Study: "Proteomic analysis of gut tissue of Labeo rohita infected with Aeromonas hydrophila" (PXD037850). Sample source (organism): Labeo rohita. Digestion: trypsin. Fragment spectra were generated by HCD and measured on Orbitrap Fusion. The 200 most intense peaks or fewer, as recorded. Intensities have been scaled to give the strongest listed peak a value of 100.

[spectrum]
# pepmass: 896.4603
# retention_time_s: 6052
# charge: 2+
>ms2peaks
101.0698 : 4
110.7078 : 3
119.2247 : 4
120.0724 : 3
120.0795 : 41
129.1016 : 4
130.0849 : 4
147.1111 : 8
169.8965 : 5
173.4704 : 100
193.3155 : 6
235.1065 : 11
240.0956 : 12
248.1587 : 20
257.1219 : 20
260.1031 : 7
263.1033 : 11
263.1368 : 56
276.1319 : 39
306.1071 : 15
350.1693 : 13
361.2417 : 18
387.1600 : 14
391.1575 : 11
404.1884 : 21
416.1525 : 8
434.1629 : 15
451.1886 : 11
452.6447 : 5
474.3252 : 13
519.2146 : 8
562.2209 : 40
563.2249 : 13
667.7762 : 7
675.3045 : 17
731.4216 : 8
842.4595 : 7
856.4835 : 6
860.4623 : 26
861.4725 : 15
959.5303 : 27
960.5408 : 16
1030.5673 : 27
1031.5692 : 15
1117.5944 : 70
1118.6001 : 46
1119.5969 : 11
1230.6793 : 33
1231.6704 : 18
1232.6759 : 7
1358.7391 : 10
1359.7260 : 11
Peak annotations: 147.11 y1+, 248.16 y2+, 361.24 y3+, 474.33 y4+, 731.42 y6+, 860.46 y7+, 959.53 y8+, 1030.57 y9+, 1117.59 y10+, 1230.68 y11+, 1358.74 y12+, 306.11 b2+, 434.16 b3+, 562.22 b4+, 675.30 b5+, 129.10 y1-H2O+, 130.08 y1-NH3+, 842.46 y7-H2O+, 416.15 b3-H2O+, 257.12 QQ internal, 276.13 FQ internal, 404.19 FQQ internal, 101.07 immonium Q, 120.08 immonium F, 563.22 b4+ isotope, 861.47 y7+ isotope, 960.54 y8+ isotope, 1031.57 y9+ isotope, 1118.60 y10+ isotope, 1119.60 y10+ 2nd isotope
Likeliest peptide: [Carbamyl]-DFQQLSAVEQELLTK - 0.80
Precursor neutral mass: 1790.906 Da